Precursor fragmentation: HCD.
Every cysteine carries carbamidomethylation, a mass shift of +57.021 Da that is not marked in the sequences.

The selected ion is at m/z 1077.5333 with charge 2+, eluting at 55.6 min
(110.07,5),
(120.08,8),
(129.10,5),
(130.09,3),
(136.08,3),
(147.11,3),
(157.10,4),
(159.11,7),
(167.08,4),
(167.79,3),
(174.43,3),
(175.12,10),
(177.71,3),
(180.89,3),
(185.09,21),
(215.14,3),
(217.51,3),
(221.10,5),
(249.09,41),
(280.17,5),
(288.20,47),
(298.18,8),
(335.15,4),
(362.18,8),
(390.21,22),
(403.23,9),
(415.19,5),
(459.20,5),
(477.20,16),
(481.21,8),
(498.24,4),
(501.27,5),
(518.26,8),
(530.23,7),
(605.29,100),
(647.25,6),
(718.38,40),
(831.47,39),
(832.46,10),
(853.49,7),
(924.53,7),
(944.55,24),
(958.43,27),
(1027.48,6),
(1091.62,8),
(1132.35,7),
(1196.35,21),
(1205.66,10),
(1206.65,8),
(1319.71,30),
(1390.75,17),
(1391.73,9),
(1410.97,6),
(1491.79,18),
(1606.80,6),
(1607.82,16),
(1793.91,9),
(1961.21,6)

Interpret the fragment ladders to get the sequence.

At charge 2+, a precursor m/z of 1077.5333 gives a neutral mass of 2153.052 Da.

We read the y series from the C-terminus, starting from water plus a proton (19.018):
y1 175.12: +156.10 = R
y2 288.20: +113.08 = L/I
y3 403.23: +115.03 = D
y4 518.26: +115.03 = D
y5 605.29: +87.03 = S
y6 718.38: +113.09 = L/I
y7 831.47: +113.09 = L/I
y8 944.55: +113.08 = L/I
y9 1091.62: +147.07 = F
y10 1205.66: +114.04 = N
y11 1319.71: +114.05 = N
y12 1390.75: +71.04 = A
y13 1491.79: +101.04 = T
y14 1606.80: +115.01 = D
From the final y ion to the full peptide (MH+): 547.26 = residues not identified by this step

b ladder, read from the N-terminal end, beginning with a proton (1.007):
b2 249.09: +248.08 = possibly M(+15.99) + T
b3 362.18: +113.09 = L/I
b4 477.20: +115.02 = D

Across the two ladders, b 477.20 to the complement of y 1606.80: 71.07 = A

From these steps alone: <gap 248.08>LDADTANNFLLLSDDLR. L = Leu or Ile.

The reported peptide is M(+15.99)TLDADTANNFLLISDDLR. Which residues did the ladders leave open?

The gap of 248.08 is M(+15.99)T, calculated 248.083.
Its calculated mass is 2153.031 Da, and the precursor gives 2153.052.

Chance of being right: 0.99
Fragment matches:
m/z 175.12: y1
m/z 288.20: y2
m/z 403.23: y3
m/z 518.26: y4
m/z 605.29: y5
m/z 718.38: y6
m/z 831.47: y7
m/z 944.55: y8
m/z 1091.62: y9
m/z 1205.66: y10
m/z 1319.71: y11
m/z 1390.75: y12
m/z 1491.79: y13
m/z 1606.80: y14
m/z 249.09: b2
m/z 362.18: b3
m/z 477.20: b4
m/z 185.09: b2-CH4SO
m/z 298.18: b3-CH4SO
m/z 459.20: b4-H2O
m/z 530.23: b5-H2O
m/z 221.10: a2
m/z 215.14: int(TL)
m/z 120.08: F immonium